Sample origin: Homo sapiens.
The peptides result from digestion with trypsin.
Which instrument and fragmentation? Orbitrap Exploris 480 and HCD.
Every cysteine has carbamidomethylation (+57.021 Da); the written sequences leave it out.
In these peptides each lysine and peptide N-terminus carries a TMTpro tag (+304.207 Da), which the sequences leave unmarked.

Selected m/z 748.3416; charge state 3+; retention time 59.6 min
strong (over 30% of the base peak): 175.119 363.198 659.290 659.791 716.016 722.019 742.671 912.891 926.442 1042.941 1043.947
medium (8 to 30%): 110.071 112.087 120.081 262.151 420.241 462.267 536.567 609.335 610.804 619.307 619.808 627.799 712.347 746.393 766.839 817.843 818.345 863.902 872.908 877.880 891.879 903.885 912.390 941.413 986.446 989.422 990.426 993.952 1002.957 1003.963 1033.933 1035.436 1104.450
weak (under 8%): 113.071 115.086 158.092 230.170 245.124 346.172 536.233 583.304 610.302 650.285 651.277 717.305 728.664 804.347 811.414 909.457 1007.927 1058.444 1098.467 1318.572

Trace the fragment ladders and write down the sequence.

The precursor at m/z 748.3416 with charge 3+ has a neutral mass of 2242.003 Da.

y ladder as read from the C-terminus, with water plus a proton (19.018) as the base:
y1 175.119: +156.101 = R
y2 262.151: +87.032 = S
y3 363.198: +101.047 = T
y4 462.267: +99.069 = V
y5 609.335: +147.068 = F
y6 746.393: +137.058 = H
y7 989.422: +243.029 = Y(+79.97)
y8 1104.450: +115.028 = D
The whole peptide (MH+) lies 1138.56 above the last y ion, matching an unassigned stretch

Reading the b ions from the N-terminus, with a proton (1.007) as the start:
b1 420.241: +419.234 = D with the terminal +304.21
b2 583.304: +163.063 = Y
b3 712.347: +129.043 = E
b4 811.414: +99.067 = V
b5 926.442: +115.028 = D

The complement of y 1104.450 lies 213.13 from b 926.442: perhaps G + R, or N + V (order unknown)

Putting the steps together: DYEVD<gap 213.13>DY[+79.9663]HFVTSR. This is not a full sequence.

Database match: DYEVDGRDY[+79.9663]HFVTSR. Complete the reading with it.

The gap of 213.13 is GR, calculated 213.123.
Whole peptide: calculated 2242.002 Da, measured 2242.003.

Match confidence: 99%
Fragment assignments: 110.071 immonium H, 112.087 immonium R-NH3, 120.081 immonium F, 158.092 y1-NH3, 175.119 y1, 245.124 y2-NH3, 262.151 y2, 346.172 y3-NH3, 363.198 y3, 420.241 b1, 462.267 y4, 583.304 b2, 609.335 y5, 627.799 b8²⁺, 650.285 y10-H2O²⁺, 659.290 y10²⁺, 659.791 y10²⁺ isotope, 712.347 b3, 742.671 prec-NH3³⁺, 746.393 y6, 811.414 b4, 817.843 b10²⁺, 903.885 y14-NH3²⁺, 912.390 y14²⁺, 926.442 b5, 989.422 y7, 990.426 y7 isotope, 1104.450 y8